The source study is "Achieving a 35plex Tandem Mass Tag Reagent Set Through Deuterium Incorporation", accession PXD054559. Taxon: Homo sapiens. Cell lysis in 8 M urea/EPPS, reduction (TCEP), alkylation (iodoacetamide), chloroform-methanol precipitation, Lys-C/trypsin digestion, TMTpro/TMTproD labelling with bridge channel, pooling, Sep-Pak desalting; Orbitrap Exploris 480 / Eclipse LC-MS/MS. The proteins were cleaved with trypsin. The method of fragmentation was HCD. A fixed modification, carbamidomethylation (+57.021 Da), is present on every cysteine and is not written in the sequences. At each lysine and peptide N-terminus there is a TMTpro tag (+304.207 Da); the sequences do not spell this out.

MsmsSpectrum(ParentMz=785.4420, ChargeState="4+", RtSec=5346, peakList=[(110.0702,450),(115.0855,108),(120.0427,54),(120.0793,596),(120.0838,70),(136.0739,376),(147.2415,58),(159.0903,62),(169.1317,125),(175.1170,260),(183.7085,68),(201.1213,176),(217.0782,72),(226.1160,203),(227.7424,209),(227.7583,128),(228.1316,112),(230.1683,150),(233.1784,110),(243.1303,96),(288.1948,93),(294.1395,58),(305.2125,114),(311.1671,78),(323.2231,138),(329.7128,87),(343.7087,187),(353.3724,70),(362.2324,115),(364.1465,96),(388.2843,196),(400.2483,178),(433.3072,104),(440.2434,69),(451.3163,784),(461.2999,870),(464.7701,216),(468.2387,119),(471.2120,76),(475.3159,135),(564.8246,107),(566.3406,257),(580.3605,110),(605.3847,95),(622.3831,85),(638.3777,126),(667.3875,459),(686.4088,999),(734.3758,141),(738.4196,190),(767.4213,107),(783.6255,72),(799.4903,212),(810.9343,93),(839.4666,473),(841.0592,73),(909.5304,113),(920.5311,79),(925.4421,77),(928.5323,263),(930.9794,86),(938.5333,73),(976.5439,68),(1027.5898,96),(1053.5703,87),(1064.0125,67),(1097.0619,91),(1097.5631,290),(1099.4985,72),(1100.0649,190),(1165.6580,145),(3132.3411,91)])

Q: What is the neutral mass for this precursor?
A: Take the m/z, subtract 1.00728, multiply what remains by 4, and you get 3137.739 Da.

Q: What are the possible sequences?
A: GVPQIEVTFDIDANGILNVTATDK, strong

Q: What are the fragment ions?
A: 120.0793 = F immonium, 201.1213 = internal-VT, 217.0782 = internal-TD, 226.1160 = internal-PQ, 228.1316 = internal-LN, 243.1303 = internal-IE, 305.2125 = tag ion, 362.2324 = b1, 364.1465 = internal-TFD, 433.3072 = a2, 451.3163 = y1, 461.2999 = b2, 468.2387 = internal-PQIE, 566.3406 = y2, 667.3875 = y3, 686.4088 = b4, 738.4196 = y4, 799.4903 = b5, 839.4666 = y5, 920.5311 = y6-H2O, 928.5323 = b6, 938.5333 = y6, 1027.5898 = b7, 1097.5631 = y18-NH3++, 1165.6580 = y8

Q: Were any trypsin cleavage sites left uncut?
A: None were missed.

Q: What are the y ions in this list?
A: y1, y2, y3, y4, y5, y6 and y8.

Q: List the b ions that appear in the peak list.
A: b1, b2, b4, b5, b6 and b7.

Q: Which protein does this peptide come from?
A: Heat shock 70 kDa protein 1-like (HSPA1L, P34931), residues 472 to 495; it is shared, with other genes numbering 1.